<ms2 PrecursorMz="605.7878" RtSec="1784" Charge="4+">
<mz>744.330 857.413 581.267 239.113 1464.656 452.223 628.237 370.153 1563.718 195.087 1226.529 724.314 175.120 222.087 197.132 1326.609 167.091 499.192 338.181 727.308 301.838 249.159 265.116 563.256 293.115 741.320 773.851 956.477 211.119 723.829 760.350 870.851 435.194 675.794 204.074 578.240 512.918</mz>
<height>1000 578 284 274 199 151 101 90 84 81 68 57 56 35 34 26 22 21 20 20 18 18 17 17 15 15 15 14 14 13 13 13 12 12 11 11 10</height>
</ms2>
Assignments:
175.120 y1 +R
338.181 y2 +Y
452.223 y3 +N
581.267 y4 +E
744.330 y5 +Y
857.413 y6 +L
956.477 y7 +V
239.113 b2 +TH
370.153 b3 +M
499.192 b4 +E
628.237 b5 +E
741.320 b6 +L
1464.656 b12
1563.718 b13 +V
435.194 y3-NH3
563.256 y4-H2O
727.308 y5-NH3
723.829 b12-H2O^2
724.314 b12-NH3^2
773.851 b13-NH3^2
211.119 a2
Candidate: THMEELKEHTNNVLYENYR (99%)
Chemical formula: C104H158N30O35S; Error: -0.2 ppm; Share of listed intensity explained: 88%; Bonds covered: 12 of 18; Protein match: Septin-type G domain-containing protein (SMACR_00919, A0A8S8ZRU6); Order not shown by the fragments: T1-H2, K7-N12

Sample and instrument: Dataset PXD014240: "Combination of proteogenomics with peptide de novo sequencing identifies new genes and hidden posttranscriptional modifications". In terms of species, the sample is from Sordaria macrospora. Experimental condition: strain: R19027 (wild type); genotype: wild type; genome: PRJNA391581; material: mycelium; time: 7 days; medium: BMM liquid medium; method: trypsin digestion, pH 8. The protease here was trypsin.